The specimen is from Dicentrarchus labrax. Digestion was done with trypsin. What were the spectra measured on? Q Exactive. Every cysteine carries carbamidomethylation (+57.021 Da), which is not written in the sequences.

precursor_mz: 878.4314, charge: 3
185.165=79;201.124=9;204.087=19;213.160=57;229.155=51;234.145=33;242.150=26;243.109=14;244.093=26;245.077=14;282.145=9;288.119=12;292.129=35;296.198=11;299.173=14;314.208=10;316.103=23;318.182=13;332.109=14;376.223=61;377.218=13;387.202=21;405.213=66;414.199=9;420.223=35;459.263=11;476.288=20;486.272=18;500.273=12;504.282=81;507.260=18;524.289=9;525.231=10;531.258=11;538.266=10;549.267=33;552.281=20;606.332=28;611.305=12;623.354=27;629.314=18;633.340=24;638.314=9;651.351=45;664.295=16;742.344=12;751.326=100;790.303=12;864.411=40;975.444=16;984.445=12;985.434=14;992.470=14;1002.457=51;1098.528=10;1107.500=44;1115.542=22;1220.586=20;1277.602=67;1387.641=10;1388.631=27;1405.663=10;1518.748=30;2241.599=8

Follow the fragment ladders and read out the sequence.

Precursor m/z = 878.4314, charge = 3+, neutral mass = 2632.272 Da.

Reading the y ions from the C-terminus, with water plus a proton (19.018) as the start:
y2 234.145: +215.127 = a gap consistent with K + S
y3 420.223: +186.078 = W
y4 549.267: +129.044 = E
y5 664.295: +115.028 = D
y6 751.326: +87.031 = S
y7 864.411: +113.085 = L/I
y8 992.470: +128.059 = Q
y9 1107.500: +115.030 = D
y10 1220.586: +113.086 = L/I
y11 1277.602: +57.016 = G
y12 1405.663: +128.061 = Q
y13 1518.748: +113.085 = L/I
Subtract the last y ion from the whole peptide (MH+): 1114.53 = a gap, left open

The b series is read from the N-terminus and starts from a proton (1.007):
b2 213.160: +212.153 = a gap consistent with L/I + V
b3 314.208: +101.048 = T
b? 500.273: +186.065 = a gap consistent with W, or A + D, or E + G
b? 629.314: +129.041 = E
b? 1002.457: +373.143 = a gap, left open
b? 1115.542: +113.085 = L/I

Reading, N- to C-terminus: [gap 212.153]T[gap 186.065]E[gap 373.143]LLQGLDQLSDEW[gap 215.127] (unresolved stretches are given as masses). I and L are not distinguished.

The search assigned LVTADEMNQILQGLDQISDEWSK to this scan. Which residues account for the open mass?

212.153 Da is LV, whose residues add up to 212.152.
186.065 Da is AD, whose residues add up to 186.064.
373.143 Da is MNQ, whose residues add up to 373.142.
215.127 Da is SK, whose residues add up to 215.127.
Its calculated mass is 2632.269 Da, and the precursor gives 2632.272.

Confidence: 99%
Matched peaks:
185.17: a2
201.12: VT internal
213.16: b2
234.15: y2
242.15: QI internal
243.11: NQ internal
244.09: DQ internal
245.08: DE internal
288.12: TAD internal
296.20: b3-H2O
299.17: LQG internal
314.21: b3
332.11: SDE internal
414.20: QGLD internal
420.22: y3
500.27: b5
531.26: y4-H2O
549.27: y4
611.31: b6-H2O
629.31: b6
664.30: y5
742.34: b7-H2O
751.33: y6
864.41: y7
975.44: y8-NH3
984.45: b9-H2O
985.43: b9-NH3
992.47: y8
1002.46: b9
1107.50: y9
1115.54: b10
1220.59: y10
1277.60: y11
1387.64: y12-H2O
1388.63: y12-NH3
1405.66: y12
1518.75: y13